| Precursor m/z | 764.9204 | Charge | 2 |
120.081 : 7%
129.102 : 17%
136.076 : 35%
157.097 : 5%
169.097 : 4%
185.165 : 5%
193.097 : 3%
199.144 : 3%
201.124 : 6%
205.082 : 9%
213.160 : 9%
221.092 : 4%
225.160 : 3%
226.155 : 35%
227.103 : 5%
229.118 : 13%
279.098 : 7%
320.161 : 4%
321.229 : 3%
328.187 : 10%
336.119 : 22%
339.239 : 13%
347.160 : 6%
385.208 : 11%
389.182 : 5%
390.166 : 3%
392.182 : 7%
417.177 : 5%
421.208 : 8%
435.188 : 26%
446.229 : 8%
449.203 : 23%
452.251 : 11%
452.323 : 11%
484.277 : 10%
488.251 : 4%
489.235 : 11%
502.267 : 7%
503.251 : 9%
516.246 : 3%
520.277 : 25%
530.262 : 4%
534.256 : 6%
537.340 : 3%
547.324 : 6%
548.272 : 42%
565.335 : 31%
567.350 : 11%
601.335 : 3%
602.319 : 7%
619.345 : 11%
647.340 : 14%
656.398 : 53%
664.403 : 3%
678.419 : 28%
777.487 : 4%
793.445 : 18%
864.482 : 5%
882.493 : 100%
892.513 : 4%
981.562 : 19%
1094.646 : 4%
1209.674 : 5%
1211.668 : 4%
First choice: VGYDLVPEPKIIDA (99%)
Chemical formula: C71H113N15O22
Calculated mass: 1527.8185 Da
Mass error: +5.1 ppm
Bond coverage: 8 of 13
Matched peaks: y8 at 882.493, y6 at 656.398, b5 at 548.272, Y immonium at 136.076, PK internal at 226.155, PEPKI internal at 565.335, PEPKII internal at 678.419, b4 at 435.188, a5 at 520.277, GYDL internal at 449.203, GYD internal at 336.119, y9 at 981.562, a2 at 129.102, b6 at 647.340, PKI internal at 339.239, DL internal at 229.118, PKIID internal at 567.350, a6 at 619.345, PEPK internal at 452.251, PKII internal at 452.323, DLV internal at 328.187, LV internal at 213.160, y2 at 205.082, YD internal at 279.098, YDL internal at 392.182, DL-CO internal at 201.124, y11 at 1209.674, b2 at 157.097, PE internal at 227.103, LV-CO internal at 185.165, b4-H2O at 417.177, y8-H2O at 864.482, b11 at 1211.668, b5-H2O at 530.262, b3 at 320.161, y10 at 1094.646, GY internal at 221.092, GY-CO internal at 193.097

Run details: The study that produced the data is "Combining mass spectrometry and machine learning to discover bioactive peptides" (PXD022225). The sample analysed here came from Mus musculus. Sample details: material: brain; strain: C57BL/KS; genotype: Lepr db/+; health: lean control; time: age 15 weeks. The workflow contained no protease digestion step. Fragmentation: HCD.